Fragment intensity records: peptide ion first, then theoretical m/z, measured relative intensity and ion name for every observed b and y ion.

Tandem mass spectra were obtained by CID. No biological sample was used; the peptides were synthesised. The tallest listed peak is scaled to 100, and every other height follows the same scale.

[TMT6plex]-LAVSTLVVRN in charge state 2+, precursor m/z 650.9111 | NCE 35
productMz=289.162 | y=4 | id=y2;
productMz=343.254 | y=50 | id=b1;
productMz=388.230 | y=6 | id=y3;
productMz=414.291 | y=55 | id=b2;
productMz=444.269 | y=1 | id=y8++;
productMz=479.788 | y=1 | id=y9++;
productMz=487.299 | y=8 | id=y4;
productMz=513.360 | y=39 | id=b3;
productMz=584.884 | y=100 | id=b9++;
productMz=600.383 | y=24 | id=y5;
productMz=701.430 | y=42 | id=y6;
productMz=788.462 | y=57 | id=y7;
productMz=814.524 | y=51 | id=b6;
productMz=887.531 | y=49 | id=y8;
productMz=913.592 | y=50 | id=b7;
productMz=958.568 | y=99 | id=y9;
productMz=1012.660 | y=16 | id=b8

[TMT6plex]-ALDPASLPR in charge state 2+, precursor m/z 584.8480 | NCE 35
productMz=272.172 | y=1 | id=y2;
productMz=301.207 | y=3 | id=b1;
productMz=414.291 | y=3 | id=b2;
productMz=529.318 | y=93 | id=b3;
productMz=640.378 | y=100 | id=y6;
productMz=755.405 | y=1 | id=y7;
productMz=784.440 | y=2 | id=b6;
productMz=868.489 | y=2 | id=y8;
productMz=897.524 | y=3 | id=b7

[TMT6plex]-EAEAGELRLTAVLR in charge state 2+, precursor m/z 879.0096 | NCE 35
productMz=288.203 | y=2 | id=y2;
productMz=359.213 | y=10 | id=b1;
productMz=387.271 | y=1 | id=y3;
productMz=414.774 | y=1 | id=y7++;
productMz=430.250 | y=13 | id=b2;
productMz=458.309 | y=2 | id=y4;
productMz=471.316 | y=9 | id=y8++;
productMz=543.293 | y=4 | id=b8++;
productMz=559.292 | y=37 | id=b3;
productMz=564.348 | y=2 | id=y10++;
productMz=599.867 | y=26 | id=y11++;
productMz=630.330 | y=10 | id=b4;
productMz=650.359 | y=4 | id=b10++;
productMz=664.388 | y=7 | id=y12++;
productMz=672.440 | y=10 | id=y6;
productMz=685.878 | y=5 | id=b11++;
productMz=687.351 | y=8 | id=b5;
productMz=699.907 | y=100 | id=y13++;
productMz=735.412 | y=17 | id=b12++;
productMz=791.954 | y=33 | id=b13++;
productMz=816.394 | y=41 | id=b6;
productMz=828.541 | y=6 | id=y7;
productMz=929.478 | y=8 | id=b7;
productMz=941.625 | y=26 | id=y8;
productMz=1070.668 | y=2 | id=y9;
productMz=1085.579 | y=7 | id=b8;
productMz=1127.690 | y=4 | id=y10;
productMz=1198.663 | y=20 | id=b9;
productMz=1299.711 | y=4 | id=b10;
productMz=1370.748 | y=2 | id=b11;
productMz=1398.806 | y=2 | id=y13;
productMz=1469.816 | y=6 | id=b12;
productMz=1582.900 | y=30 | id=b13

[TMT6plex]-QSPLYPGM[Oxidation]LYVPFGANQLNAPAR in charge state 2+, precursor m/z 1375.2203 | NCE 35
productMz=445.261 | y=8 | id=b2;
productMz=528.289 | y=2 | id=y5;
productMz=542.314 | y=1 | id=b3;
productMz=628.331 | y=2 | id=y12++;
productMz=641.373 | y=1 | id=y6;
productMz=655.398 | y=21 | id=b4;
productMz=677.865 | y=1 | id=y13++;
productMz=769.432 | y=1 | id=y7;
productMz=818.461 | y=57 | id=b5;
productMz=883.474 | y=4 | id=y8;
productMz=915.514 | y=1 | id=b6;
productMz=917.967 | y=1 | id=y17++;
productMz=954.512 | y=2 | id=y9;
productMz=966.493 | y=2 | id=y18++;
productMz=972.535 | y=4 | id=b7;
productMz=1011.533 | y=7 | id=y10;
productMz=1048.025 | y=1 | id=y19++;
productMz=1119.571 | y=3 | id=b8;
productMz=1158.601 | y=2 | id=y11;
productMz=1196.609 | y=2 | id=y22++;
productMz=1232.655 | y=4 | id=b9;
productMz=1255.654 | y=100 | id=y12;
productMz=1354.723 | y=9 | id=y13;
productMz=1395.718 | y=7 | id=b10;
productMz=1494.786 | y=24 | id=b11;
productMz=1517.786 | y=11 | id=y14;
productMz=1630.870 | y=7 | id=y15;
productMz=1738.908 | y=2 | id=b13;
productMz=1834.927 | y=1 | id=y17;
productMz=1931.980 | y=33 | id=y18

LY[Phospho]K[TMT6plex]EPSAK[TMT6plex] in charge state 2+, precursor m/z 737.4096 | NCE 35
productMz=357.121 | y=1 | id=b2;
productMz=376.276 | y=28 | id=y1;
productMz=447.313 | y=16 | id=y2;
productMz=470.741 | y=1 | id=b5++;
productMz=514.257 | y=3 | id=b6++;
productMz=534.345 | y=3 | id=y3;
productMz=549.775 | y=6 | id=b7++;
productMz=559.353 | y=13 | id=y6++;
productMz=631.398 | y=100 | id=y4;
productMz=680.868 | y=9 | id=y7++;
productMz=714.379 | y=27 | id=b3;
productMz=760.440 | y=10 | id=y5;
productMz=843.422 | y=73 | id=b4;
productMz=940.474 | y=2 | id=b5;
productMz=1027.506 | y=4 | id=b6;
productMz=1098.543 | y=8 | id=b7;
productMz=1117.698 | y=2 | id=y6

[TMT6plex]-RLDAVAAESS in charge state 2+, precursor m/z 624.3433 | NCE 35
productMz=193.082 | y=1 | id=y2;
productMz=386.271 | y=3 | id=b1;
productMz=393.162 | y=11 | id=y4;
productMz=428.266 | y=19 | id=b6++;
productMz=464.199 | y=21 | id=y5;
productMz=499.355 | y=2 | id=b2;
productMz=528.306 | y=100 | id=b8++;
productMz=563.267 | y=8 | id=y6;
productMz=571.822 | y=61 | id=b9++;
productMz=614.382 | y=21 | id=b3;
productMz=685.419 | y=2 | id=b4;
productMz=784.488 | y=9 | id=b5;
productMz=855.525 | y=11 | id=b6;
productMz=926.562 | y=12 | id=b7;
productMz=1055.605 | y=11 | id=b8

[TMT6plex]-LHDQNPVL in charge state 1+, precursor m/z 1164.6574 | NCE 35
productMz=343.254 | y=2 | id=b1;
productMz=480.313 | y=8 | id=b2;
productMz=595.340 | y=50 | id=b3;
productMz=723.399 | y=21 | id=b4;
productMz=822.410 | y=18 | id=y7;
productMz=837.442 | y=100 | id=b5;
productMz=934.494 | y=11 | id=b6;
productMz=1033.563 | y=48 | id=b7

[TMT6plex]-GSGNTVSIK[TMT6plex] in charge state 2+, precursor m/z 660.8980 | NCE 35
productMz=287.192 | y=9 | id=b1;
productMz=374.224 | y=10 | id=b2;
productMz=376.276 | y=100 | id=y1;
productMz=388.758 | y=1 | id=y5++;
productMz=431.245 | y=11 | id=b3;
productMz=474.290 | y=1 | id=y7++;
productMz=489.360 | y=36 | id=y2;
productMz=545.288 | y=31 | id=b4;
productMz=576.392 | y=97 | id=y3;
productMz=646.336 | y=63 | id=b5;
productMz=675.460 | y=28 | id=y4;
productMz=745.404 | y=60 | id=b6;
productMz=776.508 | y=24 | id=y5;
productMz=832.436 | y=51 | id=b7;
productMz=890.551 | y=10 | id=y6;
productMz=945.520 | y=38 | id=b8;
productMz=947.572 | y=23 | id=y7;
productMz=1034.604 | y=11 | id=y8

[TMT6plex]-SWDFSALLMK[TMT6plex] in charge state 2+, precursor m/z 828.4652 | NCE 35
productMz=317.202 | y=9 | id=b1;
productMz=376.276 | y=24 | id=y1;
productMz=503.282 | y=8 | id=b2;
productMz=507.316 | y=29 | id=y2;
productMz=618.308 | y=100 | id=b3;
productMz=620.400 | y=32 | id=y3;
productMz=670.368 | y=2 | id=y9++;
productMz=733.484 | y=19 | id=y4;
productMz=765.377 | y=14 | id=b4;
productMz=804.521 | y=15 | id=y5;
productMz=852.409 | y=12 | id=b5;
productMz=891.553 | y=18 | id=y6;
productMz=923.446 | y=22 | id=b6;
productMz=1036.530 | y=28 | id=b7;
productMz=1038.622 | y=71 | id=y7;
productMz=1149.614 | y=22 | id=b8;
productMz=1153.649 | y=12 | id=y8;
productMz=1280.655 | y=8 | id=b9;
productMz=1339.728 | y=7 | id=y9

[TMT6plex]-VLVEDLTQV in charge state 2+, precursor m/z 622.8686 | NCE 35
productMz=246.145 | y=16 | id=y2;
productMz=329.239 | y=4 | id=b1;
productMz=347.193 | y=16 | id=y3;
productMz=442.323 | y=4 | id=b2;
productMz=460.277 | y=2 | id=y4;
productMz=541.391 | y=15 | id=b3;
productMz=575.304 | y=7 | id=y5;
productMz=670.434 | y=15 | id=b4;
productMz=704.346 | y=5 | id=y6;
productMz=785.461 | y=29 | id=b5;
productMz=898.545 | y=100 | id=b6;
productMz=916.499 | y=2 | id=y8;
productMz=999.592 | y=71 | id=b7;
productMz=1127.651 | y=4 | id=b8

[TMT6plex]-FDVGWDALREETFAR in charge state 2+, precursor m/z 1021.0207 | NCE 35
productMz=377.239 | y=3 | id=b1;
productMz=492.266 | y=24 | id=b2;
productMz=494.272 | y=9 | id=y4;
productMz=546.793 | y=9 | id=y9++;
productMz=591.334 | y=5 | id=b3;
productMz=623.315 | y=7 | id=y5;
productMz=648.355 | y=4 | id=b4;
productMz=709.867 | y=1 | id=b10++;
productMz=725.857 | y=4 | id=y12++;
productMz=752.357 | y=6 | id=y6;
productMz=774.388 | y=4 | id=b11++;
productMz=775.392 | y=100 | id=y13++;
productMz=824.912 | y=2 | id=b12++;
productMz=832.905 | y=4 | id=y14++;
productMz=834.435 | y=5 | id=b5;
productMz=898.446 | y=3 | id=b13++;
productMz=908.458 | y=2 | id=y7;
productMz=933.965 | y=9 | id=b14++;
productMz=949.462 | y=58 | id=b6;
productMz=1092.580 | y=34 | id=y9;
productMz=1133.583 | y=3 | id=b8;
productMz=1207.607 | y=2 | id=y10;
productMz=1289.684 | y=3 | id=b9;
productMz=1393.686 | y=3 | id=y11;
productMz=1418.727 | y=4 | id=b10;
productMz=1450.707 | y=2 | id=y12;
productMz=1547.769 | y=7 | id=b11;
productMz=1549.776 | y=7 | id=y13;
productMz=1866.922 | y=4 | id=b14

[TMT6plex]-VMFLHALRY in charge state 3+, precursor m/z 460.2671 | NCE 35
productMz=329.239 | y=11 | id=b1;
productMz=330.185 | y=87 | id=y5++;
productMz=338.182 | y=3 | id=y2;
productMz=386.727 | y=7 | id=y6++;
productMz=429.249 | y=62 | id=b5++;
productMz=464.767 | y=2 | id=b6++;
productMz=521.309 | y=3 | id=b7++;
productMz=522.303 | y=100 | id=y4;
productMz=525.781 | y=2 | id=y8++;
productMz=607.348 | y=50 | id=b3;
productMz=659.362 | y=42 | id=y5;
productMz=720.432 | y=77 | id=b4;
productMz=772.446 | y=3 | id=y6

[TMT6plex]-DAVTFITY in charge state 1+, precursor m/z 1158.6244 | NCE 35
productMz=345.197 | y=14 | id=b1;
productMz=416.234 | y=27 | id=b2;
productMz=515.303 | y=51 | id=b3;
productMz=616.350 | y=46 | id=b4;
productMz=763.419 | y=96 | id=b5;
productMz=814.435 | y=2 | id=y7;
productMz=876.503 | y=100 | id=b6;
productMz=977.551 | y=34 | id=b7

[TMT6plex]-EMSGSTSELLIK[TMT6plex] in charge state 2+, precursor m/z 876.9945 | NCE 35
productMz=359.213 | y=15 | id=b1;
productMz=376.276 | y=100 | id=y1;
productMz=489.360 | y=27 | id=y2;
productMz=490.253 | y=12 | id=b2;
productMz=577.285 | y=8 | id=b3;
productMz=588.855 | y=5 | id=y9++;
productMz=602.444 | y=23 | id=y3;
productMz=634.307 | y=3 | id=b4;
productMz=697.892 | y=2 | id=y11++;
productMz=715.528 | y=18 | id=y4;
productMz=721.339 | y=10 | id=b5;
productMz=822.386 | y=10 | id=b6;
productMz=844.570 | y=40 | id=y5;
productMz=909.419 | y=3 | id=b7;
productMz=931.603 | y=10 | id=y6;
productMz=1032.650 | y=10 | id=y7;
productMz=1038.461 | y=22 | id=b8;
productMz=1119.682 | y=7 | id=y8;
productMz=1151.545 | y=15 | id=b9;
productMz=1176.704 | y=10 | id=y9;
productMz=1263.736 | y=18 | id=y10;
productMz=1264.629 | y=42 | id=b10;
productMz=1377.713 | y=57 | id=b11;
productMz=1394.776 | y=18 | id=y11